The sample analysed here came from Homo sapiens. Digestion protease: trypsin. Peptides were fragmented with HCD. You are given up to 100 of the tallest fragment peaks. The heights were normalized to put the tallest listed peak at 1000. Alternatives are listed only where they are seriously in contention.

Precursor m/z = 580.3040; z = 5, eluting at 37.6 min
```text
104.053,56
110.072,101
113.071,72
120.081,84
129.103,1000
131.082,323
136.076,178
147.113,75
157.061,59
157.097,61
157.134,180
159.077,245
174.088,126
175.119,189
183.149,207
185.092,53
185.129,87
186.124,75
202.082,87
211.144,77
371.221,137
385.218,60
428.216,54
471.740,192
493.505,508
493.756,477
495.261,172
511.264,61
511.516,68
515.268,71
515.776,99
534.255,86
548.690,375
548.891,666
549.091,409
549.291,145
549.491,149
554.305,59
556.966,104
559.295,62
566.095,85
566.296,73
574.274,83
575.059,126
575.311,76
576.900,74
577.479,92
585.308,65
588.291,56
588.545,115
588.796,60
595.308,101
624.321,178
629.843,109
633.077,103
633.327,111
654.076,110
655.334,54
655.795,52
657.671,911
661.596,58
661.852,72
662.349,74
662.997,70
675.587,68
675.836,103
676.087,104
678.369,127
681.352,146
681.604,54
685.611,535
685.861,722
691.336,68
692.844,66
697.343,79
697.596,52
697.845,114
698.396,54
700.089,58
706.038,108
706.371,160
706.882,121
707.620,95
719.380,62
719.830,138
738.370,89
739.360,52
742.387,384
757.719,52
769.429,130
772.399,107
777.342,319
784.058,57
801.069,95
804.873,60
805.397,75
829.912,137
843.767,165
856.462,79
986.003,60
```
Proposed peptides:
* ASPIKMDLAPSKDMGPPKENKKETER [firm, 99%]
PTMs: none; Chemical formula: C123H209N35O41S2; Share of listed intensity explained: 34%; Bonds covered: 14 of 25; Protein: Microtubule-associated protein 4 (MAP4, P27816); Location: 357-382; Protein's organism: Homo sapiens; Residues whose order the peaks leave open: P3-I4, M6-L8, P10-K12, P17-K21, E23-E25
Interpreted peaks: [(104.053, "imm M"), (131.082, "a2"), (159.077, "b2"), (175.119, "y1"), (428.216, "int. PSKD"), (515.268, "y13^3"), (534.255, "y4"), (548.690, "y24^5"), (548.891, "y24^5 iso1"), (549.091, "y24^5 iso2"), (549.291, "y24^5 iso3"), (566.095, "y25^5"), (566.296, "int. PPKEN"), (576.900, "precursor-NH3^5"), (585.308, "int. PIKMD"), (629.843, "y10^2"), (657.671, "y17^3"), (662.349, "y5"), (678.369, "y11^2"), (681.352, "y18^3"), (698.396, "int. PIKMDL"), (706.882, "y12^2"), (772.399, "y13^2"), (801.069, "y21^3"), (829.912, "y14^2"), (843.767, "y22^3"), (856.462, "b8"), (986.003, "y17^2")]